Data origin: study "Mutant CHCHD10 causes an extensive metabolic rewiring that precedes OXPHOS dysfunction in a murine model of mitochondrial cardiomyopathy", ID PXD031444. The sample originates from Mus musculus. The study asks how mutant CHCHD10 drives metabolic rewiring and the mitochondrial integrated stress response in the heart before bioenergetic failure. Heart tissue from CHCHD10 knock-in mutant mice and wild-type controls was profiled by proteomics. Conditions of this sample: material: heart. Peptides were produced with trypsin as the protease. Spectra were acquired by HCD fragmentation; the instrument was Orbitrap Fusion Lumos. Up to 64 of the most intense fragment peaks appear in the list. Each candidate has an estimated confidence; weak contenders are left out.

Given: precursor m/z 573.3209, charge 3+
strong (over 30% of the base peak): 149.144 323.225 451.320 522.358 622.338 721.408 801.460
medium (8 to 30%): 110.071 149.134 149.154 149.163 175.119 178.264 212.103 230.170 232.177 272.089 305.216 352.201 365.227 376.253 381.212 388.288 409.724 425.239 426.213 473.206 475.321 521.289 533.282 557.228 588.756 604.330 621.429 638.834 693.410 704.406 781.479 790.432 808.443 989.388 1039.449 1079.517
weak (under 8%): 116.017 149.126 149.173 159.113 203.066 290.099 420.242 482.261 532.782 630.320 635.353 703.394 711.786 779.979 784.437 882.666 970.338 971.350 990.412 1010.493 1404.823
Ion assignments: 451.32: y1 +K(tmtpro); 522.36: y2 +A; 621.43: y3 +V; 420.24: b1 +(tmtpro)-D; 521.29: b2 +T; 622.34: b3 +T; 721.41: b4 +V; 808.44: b5 +S; 1010.49: b7 +SD; 604.33: b3-H2O; 703.39: b4-H2O; 790.43: b5-H2O; 1079.52: b8-H2O; 693.41: a4; 272.09: internal SSD-H2O; 290.10: internal SSD; 305.22: whole tag
Potential peptides:
- (tmtpro)-DTTVSSDSVAK(tmtpro) (confidence 99%)
Mods: a TMTpro tag on the N-terminus and a TMTpro tag on K11; Formula: C60[13C]14H126N14[15N]4O27; Precursor mass error: +1.0 ppm; Cleavages seen: 9 of 10; Neutral mass: 1716.941 Da